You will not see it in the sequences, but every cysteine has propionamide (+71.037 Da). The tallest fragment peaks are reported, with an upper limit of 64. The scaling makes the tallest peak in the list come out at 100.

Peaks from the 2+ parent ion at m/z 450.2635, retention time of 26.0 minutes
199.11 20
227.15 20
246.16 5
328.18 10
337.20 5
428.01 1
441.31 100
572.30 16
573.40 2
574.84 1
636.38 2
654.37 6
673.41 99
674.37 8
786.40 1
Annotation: 246.16 y2; 572.30 y5; 673.41 y6; 337.20 y6(2+); 786.40 y7; 227.15 b2; 328.18 b3; 654.37 b6; 636.38 b6-H2O; 199.11 a2; 441.31 parent-H2O(2+); 573.40 y5 13C; 674.37 y6 13C
Sequences that fit:
- LITPNDVK - 0.99
Backbone bonds with an ion: 4 of 7 | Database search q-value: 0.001 | Precursor neutral mass: 898.512 Da

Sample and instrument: Experimental condition: run type: fraction series; organism: Methanosaeta and Candidatus Velamenicoccus archaeovorus (enrichment culture); material: cells; medium: methanogenic medium with limonene as carbon source; extract: 10 000 S pellet (10kS cells); fraction: gel slice 02. The proteins underwent trypsin digestion. Tandem mass spectra were obtained on LTQ Orbitrap Velos by means of CID fragmentation. Expect fragment mass errors of up to 0.5 m/z.